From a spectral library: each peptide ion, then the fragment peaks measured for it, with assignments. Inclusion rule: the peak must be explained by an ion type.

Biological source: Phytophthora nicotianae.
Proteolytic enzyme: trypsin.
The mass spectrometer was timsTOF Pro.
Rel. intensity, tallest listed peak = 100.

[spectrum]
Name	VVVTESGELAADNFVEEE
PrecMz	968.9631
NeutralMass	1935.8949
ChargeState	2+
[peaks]
	259.10 : 12 "y(2)-H2O"
	277.10 : 9 "y(2)"
	298.21 : 4 "b(3)"
	358.16 : 5 "internal VEE"
	388.14 : 15 "y(3)-H2O"
	399.26 : 3 "b(4)"
	406.15 : 31 "y(3)"
	476.22 : 6 "internal DNFV"
	487.21 : 4 "y(4)-H2O"
	505.21 : 21 "y(4)"
	510.30 : 9 "b(5)-H2O"
	528.31 : 16 "b(5)"
	615.34 : 14 "b(6)"
	652.28 : 15 "y(5)"
	654.35 : 6 "b(7)-H2O"
	748.33 : 8 "y(6)-H2O"
	773.41 : 5 "a(8)"
	783.39 : 12 "b(8)-H2O"
	801.40 : 46 "b(8)"
	881.35 : 22 "y(7)"
	896.47 : 11 "b(9)-H2O"
	914.49 : 62 "b(9)"
	934.37 : 4 "y(8)-H2O"
	952.39 : 51 "y(8)"
	957.53 : 9 "a(10)"
	985.52 : 58 "b(10)"
	1023.43 : 31 "y(9)"
	1038.55 : 4 "b(11)-H2O"
	1056.57 : 30 "b(11)"
	1118.51 : 6 "y(10)-H2O"
	1136.51 : 15 "y(10)"
	1171.59 : 17 "b(12)"
	1285.64 : 33 "b(13)"
	1409.63 : 3 "y(13)"
	1414.67 : 7 "b(14)-H2O"
	1415.69 : 4 "b(14)-NH3"
	1432.70 : 100 "b(14)"
	1521.65 : 5 "y(14)-NH3"
	1531.78 : 80 "b(15)"
	1643.80 : 12 "b(16)-NH3"
	1660.84 : 28 "b(16)"
	1789.84 : 8 "b(17)"
How sure: 0.99

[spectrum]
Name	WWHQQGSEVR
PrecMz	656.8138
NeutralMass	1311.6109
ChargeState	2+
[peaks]
	510.23 : 3 "b(3)"
	547.28 : 1 "y(5)"
	563.78 : 3 "y(9)^2"
	675.34 : 4 "y(6)"
	786.37 : 1 "y(7)-NH3"
	803.41 : 8 "y(7)"
	940.46 : 16 "y(8)"
	1312.62 : 100 "precursor"
How sure: 0.99

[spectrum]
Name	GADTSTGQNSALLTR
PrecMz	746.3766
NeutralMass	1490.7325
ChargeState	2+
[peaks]
	276.17 : 4 "y(2)"
	317.15 : 4 "a(4)"
	345.14 : 11 "b(4)"
	389.25 : 6 "y(3)"
	432.17 : 10 "b(5)"
	443.25 : 4 "y(8)-NH3^2"
	502.33 : 8 "y(4)"
	515.20 : 4 "b(6)-H2O"
	533.23 : 10 "b(6)"
	565.29 : 7 "y(11)-H2O^2"
	573.36 : 8 "y(5)"
	574.31 : 5 "y(11)^2"
	590.25 : 17 "b(7)"
	660.41 : 8 "y(6)"
	700.28 : 9 "b(8)-H2O"
	737.88 : 26 "precursor-NH3^2"
	774.45 : 41 "y(7)"
	814.35 : 5 "b(9)-H2O"
	902.51 : 18 "y(8)"
	919.37 : 3 "b(10)"
	959.53 : 56 "y(9)"
	1043.56 : 4 "y(10)-NH3"
	1060.60 : 47 "y(10)"
	1147.61 : 25 "y(11)"
	1188.59 : 3 "a(13)"
	1216.60 : 7 "b(13)"
	1231.63 : 5 "y(12)-NH3"
	1491.74 : 100 "precursor"
How sure: 0.99

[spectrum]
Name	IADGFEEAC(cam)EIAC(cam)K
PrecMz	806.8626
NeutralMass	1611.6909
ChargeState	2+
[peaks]
	300.16 : 1 "b(3)"
	378.18 : 5 "y(3)"
	391.17 : 2 "internal ADGF"
	476.25 : 2 "a(5)"
	491.27 : 2 "y(4)"
	504.25 : 4 "b(5)"
	620.31 : 2 "y(5)"
	633.29 : 3 "b(6)"
	734.34 : 1 "a(7)"
	762.33 : 3 "b(7)"
	780.34 : 8 "y(6)"
	798.35 : 1 "precursor-NH3^2"
	833.37 : 3 "b(8)"
	851.38 : 12 "y(7)"
	980.42 : 14 "y(8)"
	993.40 : 2 "b(9)"
	1109.46 : 13 "y(9)"
	1122.45 : 3 "b(10)"
	1235.53 : 3 "b(11)"
	1256.54 : 2 "y(10)"
	1306.58 : 1 "b(12)"
	1313.55 : 3 "y(11)"
	1428.59 : 14 "y(12)"
	1499.63 : 7 "y(13)"
	1612.70 : 100 "precursor"
How sure: 0.99

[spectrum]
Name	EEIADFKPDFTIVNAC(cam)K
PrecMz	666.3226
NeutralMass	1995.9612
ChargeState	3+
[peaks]
	213.09 : 4 "internal PD"
	241.09 : 3 "b(2)-H2O"
	300.15 : 9 "internal IAD"
	307.15 : 6 "y(2)"
	354.16 : 5 "b(3)-H2O"
	425.20 : 6 "b(4)-H2O"
	492.23 : 16 "y(4)"
	591.29 : 32 "y(5)"
	694.83 : 8 "b(12)-H2O^2"
	704.37 : 28 "y(6)"
	720.37 : 14 "y(12)^2"
	744.88 : 4 "b(13)-NH3^2"
	788.41 : 4 "y(7)-NH3"
	805.42 : 6 "y(7)"
	1027.48 : 3 "b(9)-H2O"
	1164.57 : 15 "y(10)"
	1275.59 : 13 "b(11)-H2O"
	1292.66 : 13 "y(11)"
	1389.68 : 5 "b(12)-NH3"
	1554.76 : 40 "y(13)"
	1625.80 : 100 "y(14)"
	1738.89 : 61 "y(15)"
How sure: 0.99